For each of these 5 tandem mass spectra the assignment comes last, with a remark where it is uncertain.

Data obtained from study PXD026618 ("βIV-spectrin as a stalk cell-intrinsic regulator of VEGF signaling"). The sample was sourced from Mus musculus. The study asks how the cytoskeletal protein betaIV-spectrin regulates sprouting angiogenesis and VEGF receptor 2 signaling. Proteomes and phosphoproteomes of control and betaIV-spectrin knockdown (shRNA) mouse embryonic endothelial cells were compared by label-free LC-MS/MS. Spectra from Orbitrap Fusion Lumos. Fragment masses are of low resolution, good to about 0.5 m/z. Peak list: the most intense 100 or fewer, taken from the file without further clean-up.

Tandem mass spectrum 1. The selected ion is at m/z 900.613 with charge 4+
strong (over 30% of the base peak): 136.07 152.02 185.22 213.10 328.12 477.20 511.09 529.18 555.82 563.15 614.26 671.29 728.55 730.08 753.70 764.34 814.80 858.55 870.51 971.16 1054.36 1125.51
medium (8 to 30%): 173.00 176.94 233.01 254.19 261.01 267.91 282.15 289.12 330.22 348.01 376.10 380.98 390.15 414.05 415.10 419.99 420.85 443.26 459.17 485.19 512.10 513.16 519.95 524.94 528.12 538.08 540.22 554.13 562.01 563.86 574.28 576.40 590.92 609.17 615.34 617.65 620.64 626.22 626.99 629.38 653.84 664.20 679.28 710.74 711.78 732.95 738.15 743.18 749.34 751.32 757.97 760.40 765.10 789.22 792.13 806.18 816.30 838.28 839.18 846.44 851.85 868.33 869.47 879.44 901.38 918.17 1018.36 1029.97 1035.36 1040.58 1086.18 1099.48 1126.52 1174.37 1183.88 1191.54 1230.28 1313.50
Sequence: DPDSNPYSLLDNTES[+79.9663]DQTADTDASESHHSTNR 85% or DPDSNPYSLLDNT[+79.9663]ESDQTADTDASESHHSTNR 10%
The fragments leave the site open.
What each peak is for the leading candidate:
imm(Y)	136.07
b2+	213.10
y2+	289.12
b3+	328.12
y3+	390.15
b4+	415.10
y4-H2O+	459.17
y4+	477.20
b5+	529.18
y10++	563.15
b6-NH3+	609.17
y5+	614.26
y5+ isotope	615.34
b6+	626.22
y12++	671.29
y6+	751.32
y14++	764.34
b7+	789.22
y15++	814.80
y7+	838.28
y7+ isotope	839.18
y18-H3PO4++	971.16
y9+	1054.36
y10+	1125.51
y10+ isotope	1126.52
b12-H2O+ or y24-H3PO4++	1313.50

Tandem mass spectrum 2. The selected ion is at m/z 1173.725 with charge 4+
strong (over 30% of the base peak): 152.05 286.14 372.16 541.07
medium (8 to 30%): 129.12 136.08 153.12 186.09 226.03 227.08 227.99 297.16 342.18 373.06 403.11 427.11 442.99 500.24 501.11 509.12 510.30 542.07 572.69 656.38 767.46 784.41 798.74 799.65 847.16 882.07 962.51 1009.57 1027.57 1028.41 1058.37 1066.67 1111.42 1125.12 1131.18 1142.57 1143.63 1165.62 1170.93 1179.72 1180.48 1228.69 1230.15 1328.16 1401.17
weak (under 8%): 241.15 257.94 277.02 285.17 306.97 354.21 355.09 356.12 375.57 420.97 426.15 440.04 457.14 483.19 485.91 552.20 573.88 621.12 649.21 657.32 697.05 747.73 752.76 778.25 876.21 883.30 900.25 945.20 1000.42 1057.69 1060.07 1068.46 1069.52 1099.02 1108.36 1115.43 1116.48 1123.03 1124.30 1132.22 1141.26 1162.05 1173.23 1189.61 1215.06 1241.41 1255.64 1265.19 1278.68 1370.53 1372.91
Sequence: no peptide assigned

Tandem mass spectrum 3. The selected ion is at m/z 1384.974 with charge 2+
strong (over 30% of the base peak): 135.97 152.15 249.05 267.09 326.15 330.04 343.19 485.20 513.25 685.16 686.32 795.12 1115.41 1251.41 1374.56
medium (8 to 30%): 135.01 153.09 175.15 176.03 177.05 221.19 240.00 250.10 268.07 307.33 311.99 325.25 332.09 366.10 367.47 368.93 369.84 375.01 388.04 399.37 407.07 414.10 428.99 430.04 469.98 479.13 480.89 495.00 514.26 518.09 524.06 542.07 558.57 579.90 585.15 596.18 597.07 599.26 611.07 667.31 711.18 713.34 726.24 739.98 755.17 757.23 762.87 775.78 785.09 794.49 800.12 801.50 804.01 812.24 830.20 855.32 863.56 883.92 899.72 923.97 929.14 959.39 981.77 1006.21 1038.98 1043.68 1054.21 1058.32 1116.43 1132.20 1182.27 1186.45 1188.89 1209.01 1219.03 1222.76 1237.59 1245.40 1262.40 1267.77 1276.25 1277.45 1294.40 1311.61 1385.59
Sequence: not identified

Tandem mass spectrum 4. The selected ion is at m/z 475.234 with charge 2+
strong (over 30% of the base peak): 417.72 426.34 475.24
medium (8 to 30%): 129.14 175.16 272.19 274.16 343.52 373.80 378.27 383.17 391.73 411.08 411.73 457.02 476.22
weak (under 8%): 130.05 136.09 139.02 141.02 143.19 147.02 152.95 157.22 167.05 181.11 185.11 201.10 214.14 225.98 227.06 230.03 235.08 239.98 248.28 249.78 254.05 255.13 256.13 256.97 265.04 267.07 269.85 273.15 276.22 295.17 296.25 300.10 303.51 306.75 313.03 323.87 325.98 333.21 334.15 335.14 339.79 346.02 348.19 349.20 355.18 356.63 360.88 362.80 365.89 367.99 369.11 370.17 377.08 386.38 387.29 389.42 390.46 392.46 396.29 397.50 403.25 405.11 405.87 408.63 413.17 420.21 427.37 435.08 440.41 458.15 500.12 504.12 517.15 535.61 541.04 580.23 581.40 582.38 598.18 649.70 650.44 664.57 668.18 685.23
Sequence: T[+79.9663]LLDGPPR at M+1 75% or DLGTAESTR 5%
More than one sequence is compatible with the scan.
What each peak is for the leading candidate:
y1+	175.16
y2+	272.19
b2+	295.17
y4+	426.34
y4+ isotope	427.37
b5+	580.23

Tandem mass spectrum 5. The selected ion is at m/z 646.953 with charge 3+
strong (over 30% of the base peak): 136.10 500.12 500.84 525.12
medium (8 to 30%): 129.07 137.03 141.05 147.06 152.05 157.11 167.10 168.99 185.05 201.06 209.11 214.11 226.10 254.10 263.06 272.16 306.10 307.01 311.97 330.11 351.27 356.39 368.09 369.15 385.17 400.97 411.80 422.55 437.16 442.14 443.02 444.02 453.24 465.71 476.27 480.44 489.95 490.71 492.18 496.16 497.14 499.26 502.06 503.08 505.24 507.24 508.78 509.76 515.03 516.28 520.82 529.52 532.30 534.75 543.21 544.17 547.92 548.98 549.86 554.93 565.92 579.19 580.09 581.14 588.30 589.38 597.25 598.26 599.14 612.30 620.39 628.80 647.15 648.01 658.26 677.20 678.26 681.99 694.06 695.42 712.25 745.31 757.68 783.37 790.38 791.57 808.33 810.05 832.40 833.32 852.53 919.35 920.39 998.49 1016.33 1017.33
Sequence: VNSNS[+79.9663]LDLPSSSDTHASK 55% or VNS[+79.9663]NSLDLPSSSDTHASK 40%
The fragments leave the site open.
What each peak is for the leading candidate:
y1+	147.06
b2+	214.11
y4+	442.14
b10-H3PO4++	505.24
y5-H2O+	525.12
y5+	543.21
y5+ isotope	544.17
b6-H3PO4+	597.25
y6+	658.26
b6-H2O+	677.20
b7-H3PO4+	712.25
y7+	745.31
y8+	832.40
y8+ isotope	833.32
y9+	919.35
y10+	1016.33
y10+ isotope	1017.33